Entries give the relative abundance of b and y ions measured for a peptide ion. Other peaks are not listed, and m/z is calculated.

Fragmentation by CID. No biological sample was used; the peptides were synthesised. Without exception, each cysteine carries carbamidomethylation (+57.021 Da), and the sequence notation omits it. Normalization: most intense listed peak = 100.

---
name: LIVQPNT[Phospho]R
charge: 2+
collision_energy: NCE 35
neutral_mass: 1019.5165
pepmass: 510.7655
peakList:
- {peak_mz: 175.119, rel_int: 7, annotation: "y1"}
- {peak_mz: 227.175, rel_int: 51, annotation: "b2"}
- {peak_mz: 284.118, rel_int: 6, annotation: "y4 2+"}
- {peak_mz: 326.244, rel_int: 25, annotation: "b3"}
- {peak_mz: 356.133, rel_int: 2, annotation: "y2"}
- {peak_mz: 397.681, rel_int: 74, annotation: "y6 2+"}
- {peak_mz: 454.302, rel_int: 35, annotation: "b4"}
- {peak_mz: 470.176, rel_int: 14, annotation: "y3"}
- {peak_mz: 551.355, rel_int: 2, annotation: "b5"}
- {peak_mz: 567.229, rel_int: 100, annotation: "y4"}
- {peak_mz: 665.398, rel_int: 3, annotation: "b6"}
- {peak_mz: 695.287, rel_int: 14, annotation: "y5"}
- {peak_mz: 794.356, rel_int: 69, annotation: "y6"}
- {peak_mz: 846.412, rel_int: 2, annotation: "b7"}

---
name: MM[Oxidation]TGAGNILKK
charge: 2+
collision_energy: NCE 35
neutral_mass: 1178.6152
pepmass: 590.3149
peakList:
- {peak_mz: 275.208, rel_int: 7, annotation: "y2"}
- {peak_mz: 279.083, rel_int: 14, annotation: "b2"}
- {peak_mz: 380.131, rel_int: 7, annotation: "b3"}
- {peak_mz: 388.292, rel_int: 10, annotation: "y3"}
- {peak_mz: 451.277, rel_int: 21, annotation: "y9 2+"}
- {peak_mz: 501.376, rel_int: 3, annotation: "y4"}
- {peak_mz: 508.189, rel_int: 7, annotation: "b5"}
- {peak_mz: 524.795, rel_int: 34, annotation: "y10 2+"}
- {peak_mz: 615.419, rel_int: 7, annotation: "y5"}
- {peak_mz: 672.440, rel_int: 38, annotation: "y6"}
- {peak_mz: 679.254, rel_int: 3, annotation: "b7"}
- {peak_mz: 743.477, rel_int: 10, annotation: "y7"}
- {peak_mz: 792.338, rel_int: 7, annotation: "b8"}
- {peak_mz: 800.499, rel_int: 31, annotation: "y8"}
- {peak_mz: 901.547, rel_int: 100, annotation: "y9"}
- {peak_mz: 905.422, rel_int: 14, annotation: "b9"}
- {peak_mz: 1033.517, rel_int: 14, annotation: "b10"}

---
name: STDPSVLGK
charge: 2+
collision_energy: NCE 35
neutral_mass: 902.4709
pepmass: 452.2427
peakList:
- {peak_mz: 189.087, rel_int: 29, annotation: "b2"}
- {peak_mz: 204.134, rel_int: 4, annotation: "y2"}
- {peak_mz: 300.689, rel_int: 1, annotation: "y6 2+"}
- {peak_mz: 304.114, rel_int: 19, annotation: "b3"}
- {peak_mz: 317.218, rel_int: 7, annotation: "y3"}
- {peak_mz: 358.203, rel_int: 11, annotation: "y7 2+"}
- {peak_mz: 408.727, rel_int: 4, annotation: "y8 2+"}
- {peak_mz: 503.319, rel_int: 1, annotation: "y5"}
- {peak_mz: 587.267, rel_int: 4, annotation: "b6"}
- {peak_mz: 600.372, rel_int: 65, annotation: "y6"}
- {peak_mz: 700.351, rel_int: 6, annotation: "b7"}
- {peak_mz: 715.398, rel_int: 100, annotation: "y7"}

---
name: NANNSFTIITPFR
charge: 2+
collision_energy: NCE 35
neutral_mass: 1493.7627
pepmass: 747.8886
peakList:
- {peak_mz: 414.173, rel_int: 3, annotation: "b4"}
- {peak_mz: 419.240, rel_int: 46, annotation: "y3"}
- {peak_mz: 501.205, rel_int: 5, annotation: "b5"}
- {peak_mz: 520.288, rel_int: 100, annotation: "y4"}
- {peak_mz: 598.327, rel_int: 1, annotation: "y10 2+"}
- {peak_mz: 633.372, rel_int: 39, annotation: "y5"}
- {peak_mz: 648.274, rel_int: 5, annotation: "b6"}
- {peak_mz: 655.349, rel_int: 7, annotation: "y11 2+"}
- {peak_mz: 690.867, rel_int: 3, annotation: "y12 2+"}
- {peak_mz: 847.504, rel_int: 22, annotation: "y7"}
- {peak_mz: 862.405, rel_int: 9, annotation: "b8"}
- {peak_mz: 975.489, rel_int: 27, annotation: "b9"}
- {peak_mz: 994.572, rel_int: 14, annotation: "y8"}
- {peak_mz: 1076.537, rel_int: 18, annotation: "b10"}
- {peak_mz: 1081.604, rel_int: 10, annotation: "y9"}
- {peak_mz: 1195.647, rel_int: 6, annotation: "y10"}
- {peak_mz: 1309.690, rel_int: 3, annotation: "y11"}
- {peak_mz: 1320.658, rel_int: 1, annotation: "b12"}

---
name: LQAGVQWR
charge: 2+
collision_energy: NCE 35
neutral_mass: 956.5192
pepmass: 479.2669
peakList:
- {peak_mz: 175.119, rel_int: 2, annotation: "y1"}
- {peak_mz: 242.150, rel_int: 37, annotation: "b2"}
- {peak_mz: 313.187, rel_int: 13, annotation: "b3"}
- {peak_mz: 361.198, rel_int: 5, annotation: "y2"}
- {peak_mz: 370.208, rel_int: 2, annotation: "b4"}
- {peak_mz: 422.725, rel_int: 9, annotation: "y7 2+"}
- {peak_mz: 469.277, rel_int: 10, annotation: "b5"}
- {peak_mz: 489.257, rel_int: 12, annotation: "y3"}
- {peak_mz: 588.325, rel_int: 3, annotation: "y4"}
- {peak_mz: 597.336, rel_int: 3, annotation: "b6"}
- {peak_mz: 645.347, rel_int: 23, annotation: "y5"}
- {peak_mz: 716.384, rel_int: 100, annotation: "y6"}

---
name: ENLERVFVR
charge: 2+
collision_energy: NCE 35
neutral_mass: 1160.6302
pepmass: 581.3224
peakList:
- {peak_mz: 175.119, rel_int: 15, annotation: "y1"}
- {peak_mz: 244.093, rel_int: 8, annotation: "b2"}
- {peak_mz: 274.187, rel_int: 8, annotation: "y2"}
- {peak_mz: 338.716, rel_int: 46, annotation: "y5 2+"}
- {peak_mz: 403.238, rel_int: 12, annotation: "y6 2+"}
- {peak_mz: 421.256, rel_int: 27, annotation: "y3"}
- {peak_mz: 459.780, rel_int: 8, annotation: "y7 2+"}
- {peak_mz: 516.801, rel_int: 100, annotation: "y8 2+"}
- {peak_mz: 520.324, rel_int: 27, annotation: "y4"}
- {peak_mz: 642.321, rel_int: 8, annotation: "b5"}
- {peak_mz: 676.425, rel_int: 8, annotation: "y5"}
- {peak_mz: 741.389, rel_int: 8, annotation: "b6"}
- {peak_mz: 888.457, rel_int: 15, annotation: "b7"}
- {peak_mz: 987.526, rel_int: 46, annotation: "b8"}

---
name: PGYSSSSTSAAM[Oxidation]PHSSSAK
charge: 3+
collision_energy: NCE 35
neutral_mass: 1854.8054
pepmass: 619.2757
peakList:
- {peak_mz: 240.127, rel_int: 3, annotation: "y5 2+"}
- {peak_mz: 305.182, rel_int: 1, annotation: "y3"}
- {peak_mz: 308.656, rel_int: 4, annotation: "y6 2+"}
- {peak_mz: 318.145, rel_int: 7, annotation: "b3"}
- {peak_mz: 357.182, rel_int: 16, annotation: "y7 2+"}
- {peak_mz: 392.214, rel_int: 6, annotation: "y4"}
- {peak_mz: 405.177, rel_int: 7, annotation: "b4"}
- {peak_mz: 430.700, rel_int: 10, annotation: "y8 2+"}
- {peak_mz: 466.219, rel_int: 11, annotation: "y9 2+"}
- {peak_mz: 479.246, rel_int: 14, annotation: "y5"}
- {peak_mz: 492.209, rel_int: 6, annotation: "b5"}
- {peak_mz: 501.737, rel_int: 14, annotation: "y10 2+"}
- {peak_mz: 545.253, rel_int: 14, annotation: "y11 2+"}
- {peak_mz: 579.241, rel_int: 13, annotation: "b6"}
- {peak_mz: 595.777, rel_int: 23, annotation: "y12 2+"}
- {peak_mz: 639.293, rel_int: 16, annotation: "y13 2+"}
- {peak_mz: 666.273, rel_int: 7, annotation: "b7"}
- {peak_mz: 682.809, rel_int: 23, annotation: "y14 2+"}
- {peak_mz: 689.291, rel_int: 4, annotation: "b14 2+"}
- {peak_mz: 713.358, rel_int: 100, annotation: "y7"}
- {peak_mz: 726.325, rel_int: 29, annotation: "y15 2+"}
- {peak_mz: 732.807, rel_int: 7, annotation: "b15 2+"}
- {peak_mz: 767.321, rel_int: 4, annotation: "b8"}
- {peak_mz: 769.841, rel_int: 31, annotation: "y16 2+"}
- {peak_mz: 776.323, rel_int: 6, annotation: "b16 2+"}
- {peak_mz: 819.839, rel_int: 9, annotation: "b17 2+"}
- {peak_mz: 851.373, rel_int: 17, annotation: "y17 2+"}
- {peak_mz: 854.353, rel_int: 6, annotation: "b9"}
- {peak_mz: 855.357, rel_int: 14, annotation: "b18 2+"}
- {peak_mz: 860.393, rel_int: 13, annotation: "y8"}
- {peak_mz: 879.884, rel_int: 16, annotation: "y18 2+"}
- {peak_mz: 925.390, rel_int: 11, annotation: "b10"}
- {peak_mz: 931.430, rel_int: 10, annotation: "y9"}
- {peak_mz: 996.427, rel_int: 16, annotation: "b11"}
- {peak_mz: 1002.467, rel_int: 4, annotation: "y10"}
- {peak_mz: 1089.499, rel_int: 3, annotation: "y11"}
- {peak_mz: 1143.462, rel_int: 6, annotation: "b12"}

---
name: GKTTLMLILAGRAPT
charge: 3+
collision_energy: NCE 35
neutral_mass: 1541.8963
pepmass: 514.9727
peakList:
- {peak_mz: 186.124, rel_int: 5, annotation: "b2"}
- {peak_mz: 217.118, rel_int: 6, annotation: "y2"}
- {peak_mz: 251.143, rel_int: 2, annotation: "y5 2+"}
- {peak_mz: 287.171, rel_int: 4, annotation: "b3"}
- {peak_mz: 288.155, rel_int: 3, annotation: "y3"}
- {peak_mz: 343.203, rel_int: 14, annotation: "y7 2+"}
- {peak_mz: 373.217, rel_int: 4, annotation: "b7 2+"}
- {peak_mz: 388.219, rel_int: 1, annotation: "b4"}
- {peak_mz: 399.745, rel_int: 7, annotation: "y8 2+"}
- {peak_mz: 429.760, rel_int: 11, annotation: "b8 2+"}
- {peak_mz: 444.257, rel_int: 8, annotation: "y4"}
- {peak_mz: 456.287, rel_int: 13, annotation: "y9 2+"}
- {peak_mz: 486.302, rel_int: 31, annotation: "b9 2+"}
- {peak_mz: 501.278, rel_int: 100, annotation: "y5"}
- {peak_mz: 521.820, rel_int: 5, annotation: "b10 2+"}
- {peak_mz: 550.331, rel_int: 3, annotation: "b11 2+"}
- {peak_mz: 572.315, rel_int: 46, annotation: "y6"}
- {peak_mz: 578.350, rel_int: 2, annotation: "y11 2+"}
- {peak_mz: 628.381, rel_int: 13, annotation: "b12 2+"}
- {peak_mz: 632.344, rel_int: 3, annotation: "b6"}
- {peak_mz: 663.900, rel_int: 46, annotation: "b13 2+"}
- {peak_mz: 679.397, rel_int: 2, annotation: "y13 2+"}
- {peak_mz: 685.399, rel_int: 23, annotation: "y7"}
- {peak_mz: 712.426, rel_int: 7, annotation: "b14 2+"}
- {peak_mz: 743.445, rel_int: 1, annotation: "y14 2+"}
- {peak_mz: 745.428, rel_int: 6, annotation: "b7"}
- {peak_mz: 798.483, rel_int: 2, annotation: "y8"}
- {peak_mz: 858.512, rel_int: 14, annotation: "b8"}
- {peak_mz: 911.567, rel_int: 5, annotation: "y9"}
- {peak_mz: 971.596, rel_int: 2, annotation: "b9"}

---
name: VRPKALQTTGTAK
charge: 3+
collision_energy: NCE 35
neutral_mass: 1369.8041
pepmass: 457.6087
peakList:
- {peak_mz: 147.113, rel_int: 11, annotation: "y1"}
- {peak_mz: 218.150, rel_int: 5, annotation: "y2"}
- {peak_mz: 239.137, rel_int: 46, annotation: "y5 2+"}
- {peak_mz: 241.166, rel_int: 2, annotation: "b4 2+"}
- {peak_mz: 256.177, rel_int: 42, annotation: "b2"}
- {peak_mz: 276.684, rel_int: 5, annotation: "b5 2+"}
- {peak_mz: 289.661, rel_int: 1, annotation: "y6 2+"}
- {peak_mz: 319.198, rel_int: 48, annotation: "y3"}
- {peak_mz: 333.227, rel_int: 25, annotation: "b6 2+"}
- {peak_mz: 353.230, rel_int: 6, annotation: "b3"}
- {peak_mz: 376.219, rel_int: 18, annotation: "y4"}
- {peak_mz: 397.256, rel_int: 8, annotation: "b7 2+"}
- {peak_mz: 410.232, rel_int: 13, annotation: "y8 2+"}
- {peak_mz: 445.751, rel_int: 92, annotation: "y9 2+"}
- {peak_mz: 447.780, rel_int: 9, annotation: "b8 2+"}
- {peak_mz: 477.267, rel_int: 28, annotation: "y5"}
- {peak_mz: 481.325, rel_int: 29, annotation: "b4"}
- {peak_mz: 498.303, rel_int: 4, annotation: "b9 2+"}
- {peak_mz: 509.798, rel_int: 3, annotation: "y10 2+"}
- {peak_mz: 526.814, rel_int: 6, annotation: "b10 2+"}
- {peak_mz: 552.362, rel_int: 21, annotation: "b5"}
- {peak_mz: 558.325, rel_int: 32, annotation: "y11 2+"}
- {peak_mz: 577.338, rel_int: 14, annotation: "b11 2+"}
- {peak_mz: 578.314, rel_int: 100, annotation: "y6"}
- {peak_mz: 612.857, rel_int: 19, annotation: "b12 2+"}
- {peak_mz: 636.375, rel_int: 2, annotation: "y12 2+"}
- {peak_mz: 665.446, rel_int: 16, annotation: "b6"}
- {peak_mz: 706.373, rel_int: 33, annotation: "y7"}
- {peak_mz: 793.504, rel_int: 5, annotation: "b7"}
- {peak_mz: 819.457, rel_int: 5, annotation: "y8"}
- {peak_mz: 890.494, rel_int: 3, annotation: "y9"}
- {peak_mz: 894.552, rel_int: 2, annotation: "b8"}

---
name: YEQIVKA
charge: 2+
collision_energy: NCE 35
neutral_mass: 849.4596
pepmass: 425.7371
peakList:
- {peak_mz: 218.150, rel_int: 33, annotation: "y2"}
- {peak_mz: 279.684, rel_int: 3, annotation: "y5 2+"}
- {peak_mz: 293.113, rel_int: 71, annotation: "b2"}
- {peak_mz: 317.218, rel_int: 20, annotation: "y3"}
- {peak_mz: 344.205, rel_int: 1, annotation: "y6 2+"}
- {peak_mz: 381.213, rel_int: 50, annotation: "b6 2+"}
- {peak_mz: 430.302, rel_int: 2, annotation: "y4"}
- {peak_mz: 534.256, rel_int: 18, annotation: "b4"}
- {peak_mz: 558.361, rel_int: 100, annotation: "y5"}
- {peak_mz: 633.324, rel_int: 92, annotation: "b5"}
- {peak_mz: 687.404, rel_int: 9, annotation: "y6"}
- {peak_mz: 761.419, rel_int: 9, annotation: "b6"}

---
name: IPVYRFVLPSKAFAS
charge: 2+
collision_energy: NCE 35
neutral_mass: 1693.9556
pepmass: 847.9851
peakList:
- {peak_mz: 523.287, rel_int: 2, annotation: "y5"}
- {peak_mz: 610.320, rel_int: 1, annotation: "y6"}
- {peak_mz: 629.377, rel_int: 5, annotation: "b5"}
- {peak_mz: 650.892, rel_int: 2, annotation: "b11 2+"}
- {peak_mz: 686.411, rel_int: 25, annotation: "b12 2+"}
- {peak_mz: 693.382, rel_int: 2, annotation: "y12 2+"}
- {peak_mz: 707.372, rel_int: 27, annotation: "y7"}
- {peak_mz: 742.917, rel_int: 1, annotation: "y13 2+"}
- {peak_mz: 759.945, rel_int: 21, annotation: "b13 2+"}
- {peak_mz: 776.445, rel_int: 3, annotation: "b6"}
- {peak_mz: 791.443, rel_int: 8, annotation: "y14 2+"}
- {peak_mz: 795.464, rel_int: 17, annotation: "b14 2+"}
- {peak_mz: 820.456, rel_int: 10, annotation: "y8"}
- {peak_mz: 875.514, rel_int: 34, annotation: "b7"}
- {peak_mz: 988.598, rel_int: 100, annotation: "b8"}
- {peak_mz: 1066.593, rel_int: 2, annotation: "y10"}
- {peak_mz: 1085.651, rel_int: 2, annotation: "b9"}
- {peak_mz: 1172.683, rel_int: 5, annotation: "b10"}
- {peak_mz: 1222.694, rel_int: 1, annotation: "y11"}
- {peak_mz: 1300.778, rel_int: 5, annotation: "b11"}
- {peak_mz: 1371.815, rel_int: 1, annotation: "b12"}
- {peak_mz: 1385.758, rel_int: 1, annotation: "y12"}